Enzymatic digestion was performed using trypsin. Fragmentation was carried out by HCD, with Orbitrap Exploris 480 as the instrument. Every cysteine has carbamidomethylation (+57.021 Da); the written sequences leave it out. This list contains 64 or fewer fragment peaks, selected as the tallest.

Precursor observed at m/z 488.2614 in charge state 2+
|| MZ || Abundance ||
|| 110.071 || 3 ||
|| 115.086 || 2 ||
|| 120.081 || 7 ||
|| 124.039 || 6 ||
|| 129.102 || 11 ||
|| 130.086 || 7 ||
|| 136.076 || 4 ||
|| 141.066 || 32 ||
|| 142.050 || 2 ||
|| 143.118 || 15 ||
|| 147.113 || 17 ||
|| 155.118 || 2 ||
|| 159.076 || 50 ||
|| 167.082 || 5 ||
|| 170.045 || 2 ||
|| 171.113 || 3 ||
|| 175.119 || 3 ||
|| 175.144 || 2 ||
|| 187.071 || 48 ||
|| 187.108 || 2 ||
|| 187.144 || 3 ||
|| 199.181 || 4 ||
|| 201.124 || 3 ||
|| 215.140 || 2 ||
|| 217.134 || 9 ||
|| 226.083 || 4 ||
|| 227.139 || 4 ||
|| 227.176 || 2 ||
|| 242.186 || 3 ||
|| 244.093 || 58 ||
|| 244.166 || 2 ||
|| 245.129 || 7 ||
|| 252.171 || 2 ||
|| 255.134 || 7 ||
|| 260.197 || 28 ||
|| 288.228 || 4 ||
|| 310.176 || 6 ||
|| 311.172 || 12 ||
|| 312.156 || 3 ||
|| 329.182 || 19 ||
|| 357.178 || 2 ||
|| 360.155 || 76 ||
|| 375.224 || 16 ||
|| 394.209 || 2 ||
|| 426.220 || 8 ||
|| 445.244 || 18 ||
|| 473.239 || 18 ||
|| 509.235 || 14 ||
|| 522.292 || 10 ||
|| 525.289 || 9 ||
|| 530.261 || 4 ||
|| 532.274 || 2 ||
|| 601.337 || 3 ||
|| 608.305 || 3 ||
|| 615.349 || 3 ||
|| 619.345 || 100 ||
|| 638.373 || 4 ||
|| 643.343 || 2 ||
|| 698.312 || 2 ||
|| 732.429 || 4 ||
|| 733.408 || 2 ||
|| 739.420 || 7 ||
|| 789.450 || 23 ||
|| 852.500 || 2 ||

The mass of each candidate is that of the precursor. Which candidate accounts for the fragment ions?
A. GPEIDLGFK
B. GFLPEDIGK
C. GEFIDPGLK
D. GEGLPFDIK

D
b and y ions matched to peaks: 1 for A, 1 for B, 4 for C and 11 for D.

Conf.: 0.99
Peak labels: 147.113 is y(1) | 260.197 is y(2) | 375.224 is y(3) | 522.292 is y(4) | 619.345 is y(5) | 310.176 is y(5) 2+ | 732.429 is y(6) | 789.450 is y(7) | 187.071 is b(2) | 244.093 is b(3) | 357.178 is b(4) | 129.102 is y(1)-H2O | 130.086 is y(1)-NH3 | 242.186 is y(2)-H2O | 601.337 is y(5)-H2O | 226.083 is b(3)-H2O | 698.312 is b(7)-H2O | 159.076 is a(2) | 329.182 is a(4) | 143.118 is internal GL-CO | 171.113 is internal GL | 217.134 is internal PF-CO | 245.129 is internal PF | 360.155 is internal PFD | 473.239 is internal LPFD | 120.081 is immonium F